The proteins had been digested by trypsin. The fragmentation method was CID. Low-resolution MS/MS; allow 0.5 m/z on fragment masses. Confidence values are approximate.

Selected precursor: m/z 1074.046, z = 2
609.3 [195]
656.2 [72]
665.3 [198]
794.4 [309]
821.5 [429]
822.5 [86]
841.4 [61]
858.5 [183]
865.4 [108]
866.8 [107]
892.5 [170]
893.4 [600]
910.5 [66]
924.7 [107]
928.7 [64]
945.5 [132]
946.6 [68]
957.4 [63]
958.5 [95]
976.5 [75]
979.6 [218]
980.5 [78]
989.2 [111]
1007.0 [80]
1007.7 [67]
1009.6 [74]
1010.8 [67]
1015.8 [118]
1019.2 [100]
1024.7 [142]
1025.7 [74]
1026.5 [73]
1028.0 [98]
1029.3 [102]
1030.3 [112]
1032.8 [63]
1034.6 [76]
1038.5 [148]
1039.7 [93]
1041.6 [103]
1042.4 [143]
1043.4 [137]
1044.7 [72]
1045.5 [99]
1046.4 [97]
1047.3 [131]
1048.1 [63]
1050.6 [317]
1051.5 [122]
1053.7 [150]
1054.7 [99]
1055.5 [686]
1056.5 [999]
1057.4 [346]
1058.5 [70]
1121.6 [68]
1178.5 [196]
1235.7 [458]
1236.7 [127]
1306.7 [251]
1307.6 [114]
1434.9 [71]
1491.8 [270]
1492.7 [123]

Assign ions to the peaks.
821.5,y7
892.5,y8
979.6,y9
1050.6,y10
1121.6,y11
1235.7,y13
1306.7,y14
1434.9,y15
1491.8,y16
924.7,y19²⁺
989.2,y20²⁺
1038.5,y21²⁺
656.2,b6
841.4,b8
1026.5,b11
1009.6,b11-NH3
822.5,y7 M+1
980.5,y9 M+1
1051.5,y10 M+1
1236.7,y13 M+1
1307.6,y14 M+1
1492.7,y16 M+1

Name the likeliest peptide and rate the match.
AVEDQLGQAGGAASAPDHLALR
ID confidence: secure, 99%
Lower-ranked matches: nothing close